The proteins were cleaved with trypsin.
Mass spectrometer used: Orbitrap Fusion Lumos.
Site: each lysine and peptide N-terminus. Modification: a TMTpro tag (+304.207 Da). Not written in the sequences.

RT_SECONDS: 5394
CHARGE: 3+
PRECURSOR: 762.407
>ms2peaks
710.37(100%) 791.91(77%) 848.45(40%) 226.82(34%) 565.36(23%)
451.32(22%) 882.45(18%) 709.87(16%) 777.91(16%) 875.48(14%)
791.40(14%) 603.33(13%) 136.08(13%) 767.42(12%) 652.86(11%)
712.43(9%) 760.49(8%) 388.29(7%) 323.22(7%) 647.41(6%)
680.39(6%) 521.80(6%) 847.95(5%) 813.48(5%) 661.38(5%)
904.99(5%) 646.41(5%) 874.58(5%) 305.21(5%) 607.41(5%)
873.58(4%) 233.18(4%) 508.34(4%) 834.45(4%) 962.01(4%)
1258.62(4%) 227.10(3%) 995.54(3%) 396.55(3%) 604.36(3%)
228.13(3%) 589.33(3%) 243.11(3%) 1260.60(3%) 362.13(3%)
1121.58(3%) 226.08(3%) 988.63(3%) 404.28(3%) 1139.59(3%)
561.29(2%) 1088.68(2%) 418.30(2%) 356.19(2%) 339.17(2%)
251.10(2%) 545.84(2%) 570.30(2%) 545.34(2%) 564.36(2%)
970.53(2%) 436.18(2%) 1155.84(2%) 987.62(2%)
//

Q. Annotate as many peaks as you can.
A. 451.32 -> y1+ +K; 508.34 -> y2+ +G; 565.36 -> y3+ +G; 712.43 -> y4+ +F; 813.48 -> y5+ +T; 561.29 -> y12+++; 418.30 -> b1+ +L; 604.36 -> b3+ +AD; 661.38 -> b4+ +G; 875.48 -> b6+ +VD; 1139.59 -> b8+ +YT; 1121.58 -> b8-H2O+; 136.08 -> immonium Y; 305.21 -> tag ion

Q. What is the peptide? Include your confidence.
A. LADGVDYTFWTFGGK (very high, 99%)